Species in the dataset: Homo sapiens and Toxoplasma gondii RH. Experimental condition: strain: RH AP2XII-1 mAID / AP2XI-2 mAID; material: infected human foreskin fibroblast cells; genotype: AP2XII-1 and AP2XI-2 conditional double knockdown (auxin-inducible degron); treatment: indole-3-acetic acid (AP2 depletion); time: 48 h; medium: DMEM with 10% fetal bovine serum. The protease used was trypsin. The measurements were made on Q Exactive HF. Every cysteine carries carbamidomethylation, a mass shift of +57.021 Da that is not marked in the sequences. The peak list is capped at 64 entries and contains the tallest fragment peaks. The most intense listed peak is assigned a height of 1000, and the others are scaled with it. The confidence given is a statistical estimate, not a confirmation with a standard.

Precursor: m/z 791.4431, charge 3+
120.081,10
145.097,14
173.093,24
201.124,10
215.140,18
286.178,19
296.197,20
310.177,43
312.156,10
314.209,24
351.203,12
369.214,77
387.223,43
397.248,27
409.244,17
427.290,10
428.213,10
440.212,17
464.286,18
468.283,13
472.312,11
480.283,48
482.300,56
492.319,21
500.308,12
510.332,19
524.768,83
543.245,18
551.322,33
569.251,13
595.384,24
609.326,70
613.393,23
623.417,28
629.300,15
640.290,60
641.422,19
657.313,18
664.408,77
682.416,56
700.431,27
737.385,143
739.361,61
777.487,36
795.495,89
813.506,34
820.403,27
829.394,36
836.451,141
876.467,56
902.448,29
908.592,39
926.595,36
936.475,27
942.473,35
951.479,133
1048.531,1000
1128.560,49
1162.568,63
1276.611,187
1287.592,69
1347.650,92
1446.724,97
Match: TALTILSLIVANNPDVQEAVYK
Conf.: very high, 99%
Precursor mass error: +3.2 ppm | Intensity explained: 79% | Neutral mass: 2371.307 Da | Order not fixed by the main ion series: T1-A2, Y21-K22
Explained peaks:
120.081,10 (unknown)
145.097,14 (a2)
173.093,24 (b2)
201.124,10 (int LS)
215.140,18 (int LT)
286.178,19 (b3)
296.197,20 (int ILS-18)
310.177,43 (y2)
312.156,10 (int PDV)
314.209,24 (int ILS)
351.203,12 (unknown)
369.214,77 (b4-18)
387.223,43 (b4)
397.248,27 (unknown)
409.244,17 (y3)
427.290,10 (int ILSL)
428.213,10 (int VQEA)
440.212,17 (int PDVQ)
464.286,18 (unknown)
468.283,13 (unknown)
472.312,11 (a5)
480.283,48 (y4)
482.300,56 (b5-18)
492.319,21 (unknown)
500.308,12 (b5)
510.332,19 (unknown)
524.768,83 (y9^2+)
543.245,18 (unknown)
551.322,33 (unknown)
569.251,13 (unknown)
595.384,24 (b6-18)
609.326,70 (y5)
613.393,23 (b6)
623.417,28 (unknown)
629.300,15 (unknown)
640.290,60 (int PDVQEA)
641.422,19 (unknown)
657.313,18 (unknown)
664.408,77 (unknown)
682.416,56 (b7-18)
700.431,27 (b7)
737.385,143 (y6)
739.361,61 (unknown)
777.487,36 (unknown)
795.495,89 (b8-18)
813.506,34 (b8)
820.403,27 (unknown)
829.394,36 (unknown)
836.451,141 (y7)
876.467,56 (unknown)
902.448,29 (unknown)
908.592,39 (b9-18)
926.595,36 (b9)
936.475,27 (unknown)
942.473,35 (unknown)
951.479,133 (y8)
1048.531,1000 (y9)
1128.560,49 (unknown)
1162.568,63 (y10)
1276.611,187 (y11)
1287.592,69 (unknown)
1347.650,92 (y12)
1446.724,97 (y13)